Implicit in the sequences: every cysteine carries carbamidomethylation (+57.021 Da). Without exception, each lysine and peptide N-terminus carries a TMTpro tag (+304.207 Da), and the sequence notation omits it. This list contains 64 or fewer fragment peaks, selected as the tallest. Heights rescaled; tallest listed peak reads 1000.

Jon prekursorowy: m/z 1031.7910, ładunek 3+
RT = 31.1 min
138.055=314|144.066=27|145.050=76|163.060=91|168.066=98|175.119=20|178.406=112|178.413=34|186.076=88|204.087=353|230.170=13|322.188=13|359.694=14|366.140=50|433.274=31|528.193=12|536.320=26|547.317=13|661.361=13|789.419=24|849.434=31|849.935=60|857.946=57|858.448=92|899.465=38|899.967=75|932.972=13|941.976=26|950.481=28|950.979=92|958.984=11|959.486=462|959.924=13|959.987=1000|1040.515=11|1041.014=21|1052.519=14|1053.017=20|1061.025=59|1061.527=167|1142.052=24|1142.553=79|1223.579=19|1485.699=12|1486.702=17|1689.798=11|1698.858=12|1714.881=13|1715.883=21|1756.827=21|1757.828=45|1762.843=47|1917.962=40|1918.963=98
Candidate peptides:
1) QNNGAFN(HexNAc2Hex6)ETLFR - 90%
Chemical formula: C121[13C]7H202N22[15N]2O63; Monoisotopic mass: 3092.3516 Da; Mass error: -0.1 ppm; Share of listed intensity explained: 68%; Backbone bonds with an ion: 7 of 11; Taxon: Homo sapiens; Precursor neutral mass: 3092.351 Da; Stretches of unproven order: G4-A5, F6-E8, T9-L10
Explained peaks: 959.987 is Y1++ M+1; 959.486 is Y1++; 204.087 is HexNAc oxonium; 138.055 is HexNAc fragment oxonium; 168.066 is HexNAc-2H2O oxonium; 858.448 is Y0++ M+1; 186.076 is HexNAc-H2O oxonium; 1061.025 is Y2++; 857.946 is Y0++; 366.140 is HexHexNAc oxonium; 1917.962 is Y1; 433.274 is b1; 144.066 is HexNAc fragment oxonium; 536.320 is y4; 1142.052 is Y3++; 789.419 is b5; 1715.883 is Y0 M+1; 175.119 is y1; 661.361 is b3; 322.188 is y2; 547.317 is b2; 1714.881 is Y0; 528.193 is Hex2HexNAc oxonium

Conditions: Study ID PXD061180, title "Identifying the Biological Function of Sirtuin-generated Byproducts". The sample was obtained from Homo sapiens. Conditions of this sample: strain: HCT116; material: cell lysate; extract: soluble fraction after 48-58 °C heat gradient; multiplexed treatments: water control, O-acetyl-ADP-ribose, ADP-ribose, nicotinamide, NAD, AMP (1 mM each). The proteins underwent trypsin digestion. Instrument: Orbitrap Fusion Lumos, HCD.